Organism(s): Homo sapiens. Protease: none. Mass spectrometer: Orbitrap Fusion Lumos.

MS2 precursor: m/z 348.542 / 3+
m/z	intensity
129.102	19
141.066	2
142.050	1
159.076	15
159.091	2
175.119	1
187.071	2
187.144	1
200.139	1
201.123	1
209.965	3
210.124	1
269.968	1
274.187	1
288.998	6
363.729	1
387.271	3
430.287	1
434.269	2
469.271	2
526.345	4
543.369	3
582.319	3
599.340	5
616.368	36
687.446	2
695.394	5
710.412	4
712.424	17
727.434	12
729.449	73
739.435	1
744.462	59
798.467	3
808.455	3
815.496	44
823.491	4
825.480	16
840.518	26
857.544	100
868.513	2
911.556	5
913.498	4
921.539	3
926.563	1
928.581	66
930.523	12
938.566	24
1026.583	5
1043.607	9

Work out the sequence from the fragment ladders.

The neutral mass of the precursor (m/z 348.542, 3+) is 1042.604 Da.

The y series is read from the C-terminus and starts from water plus a proton (19.018):
y(n) 387.271: +368.253 = residues not identified by this step
y(n) 543.369: +156.098 = R
y(n) 729.449: +186.080 = W
y(n) 857.544: +128.095 = K
y(n) 928.581: +71.037 = A
From: last y ion; to: whole peptide (MH+); difference: 115.03 = D

Together the steps give DAKWR<gap 368.253>, with each open stretch written as its mass.

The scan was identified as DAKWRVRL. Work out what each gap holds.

368.253 = VRL (calculated 368.254)
Whole peptide: calculated 1042.604 Da, measured 1042.604.

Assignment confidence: very strong, 99%
Matched peaks: 159.076 a2; 159.091 immonium W; 187.071 b2; 200.139 int AK; 387.271 y3; 526.345 y4-NH3; 543.369 y4; 712.424 y5-NH3; 729.449 y5; 840.518 y6-NH3; 857.544 y6; 911.556 y7-NH3; 928.581 y7; 1043.607 precursor